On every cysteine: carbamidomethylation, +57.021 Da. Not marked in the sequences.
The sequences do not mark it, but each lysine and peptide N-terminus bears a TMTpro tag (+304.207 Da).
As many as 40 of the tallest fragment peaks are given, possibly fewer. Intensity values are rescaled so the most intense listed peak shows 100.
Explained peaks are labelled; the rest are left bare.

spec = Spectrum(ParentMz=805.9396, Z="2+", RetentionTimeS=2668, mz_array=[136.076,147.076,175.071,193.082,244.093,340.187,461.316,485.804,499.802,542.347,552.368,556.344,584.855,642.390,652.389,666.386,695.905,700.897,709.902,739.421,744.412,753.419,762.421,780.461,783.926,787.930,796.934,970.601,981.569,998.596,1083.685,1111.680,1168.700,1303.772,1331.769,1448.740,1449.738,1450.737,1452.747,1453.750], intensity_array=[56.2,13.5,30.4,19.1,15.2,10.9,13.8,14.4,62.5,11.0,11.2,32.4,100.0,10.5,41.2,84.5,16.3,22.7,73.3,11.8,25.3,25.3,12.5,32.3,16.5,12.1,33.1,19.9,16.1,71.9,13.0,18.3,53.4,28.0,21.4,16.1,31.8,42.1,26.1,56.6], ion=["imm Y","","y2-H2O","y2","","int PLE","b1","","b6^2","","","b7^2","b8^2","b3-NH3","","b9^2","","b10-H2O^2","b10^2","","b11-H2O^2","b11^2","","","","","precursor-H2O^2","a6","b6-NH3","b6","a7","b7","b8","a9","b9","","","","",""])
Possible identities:
* RPTPLEIGYSSS, firm
Modifications: only the fixed ones; Elemental formula: C65[13C]7H116N16[15N]2O23; Calculated monoisotopic mass: 1609.8636 Da; Error: +0.6 ppm; Intensity explained: 69%; Precursor neutral mass: 1609.865 Da; Cleavage: one end was not made by the enzyme; Stretches of unproven order: P2-E6

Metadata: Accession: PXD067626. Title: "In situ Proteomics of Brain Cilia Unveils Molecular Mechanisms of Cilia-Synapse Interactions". Origin (species): Mus musculus. The sample: extract: streptavidin-enriched biotinylated proteins; fraction: fraction 5. Protease: trypsin. Spectra were acquired by HCD fragmentation.